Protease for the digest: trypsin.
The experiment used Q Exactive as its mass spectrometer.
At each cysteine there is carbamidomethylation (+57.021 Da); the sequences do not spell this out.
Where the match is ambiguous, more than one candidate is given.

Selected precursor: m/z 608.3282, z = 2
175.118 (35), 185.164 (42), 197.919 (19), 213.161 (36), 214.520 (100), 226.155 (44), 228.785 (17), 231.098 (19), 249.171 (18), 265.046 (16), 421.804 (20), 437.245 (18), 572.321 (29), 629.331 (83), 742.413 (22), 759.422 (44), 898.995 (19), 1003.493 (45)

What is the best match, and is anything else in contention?
IVCTLGPATQR (prob. 0.99)

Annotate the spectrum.
175.12 [y1+], 185.16 [a2+], 213.16 [b2+], 572.32 [y5+], 629.33 [y6+], 742.41 [y7+], 1003.49 [y9+]

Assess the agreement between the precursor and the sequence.
The m/z should be 608.3293 in theory, so the error is -1.9 ppm.

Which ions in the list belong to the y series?
y1, y5, y6, y7 and y9.

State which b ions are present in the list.
b2.